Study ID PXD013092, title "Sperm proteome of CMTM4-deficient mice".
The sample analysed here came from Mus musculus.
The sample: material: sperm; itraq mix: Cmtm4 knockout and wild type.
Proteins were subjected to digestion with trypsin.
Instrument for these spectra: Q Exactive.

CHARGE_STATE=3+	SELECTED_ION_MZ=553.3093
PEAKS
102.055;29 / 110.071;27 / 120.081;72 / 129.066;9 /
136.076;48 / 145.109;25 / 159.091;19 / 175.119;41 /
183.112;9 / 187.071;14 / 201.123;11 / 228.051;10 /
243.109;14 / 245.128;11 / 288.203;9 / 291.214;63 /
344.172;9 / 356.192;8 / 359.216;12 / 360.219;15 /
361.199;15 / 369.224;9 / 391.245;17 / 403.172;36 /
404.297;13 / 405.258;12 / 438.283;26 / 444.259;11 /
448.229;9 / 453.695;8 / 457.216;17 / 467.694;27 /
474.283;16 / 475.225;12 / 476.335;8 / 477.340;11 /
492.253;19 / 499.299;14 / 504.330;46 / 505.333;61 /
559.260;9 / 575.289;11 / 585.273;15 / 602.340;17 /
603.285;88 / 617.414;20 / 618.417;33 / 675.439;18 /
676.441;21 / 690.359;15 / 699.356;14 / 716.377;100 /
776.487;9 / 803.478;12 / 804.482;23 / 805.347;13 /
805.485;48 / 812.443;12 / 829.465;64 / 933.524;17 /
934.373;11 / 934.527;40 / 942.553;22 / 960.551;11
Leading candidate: (itraq4)-DNTQLLINQLWR, 99%
Calculated monoisotopic mass: 1656.9069 Da
Explained intensity: 34%
Bond coverage: 9 of 11
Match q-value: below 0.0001
Protein match: Ribosome biogenesis regulatory protein homolog (Rrs1, Q9CYH6)
Protein's organism: Mus musculus
Observed mass: 1656.906 Da
Stretches of unproven order: D1-T3
Annotated peaks: y1 175.119; y2 361.199; y3 474.283; y4 602.340; b3 475.225; b4 603.285; b5 716.377; b6 829.465; b7 942.553; y2-NH3 344.172; b3-H2O 457.216; b4-H2O 585.273; b5-NH3 699.356; b6-NH3 812.443; a4 575.289; internal INQ 356.192; W immonium 159.091; cleaved tag 145.109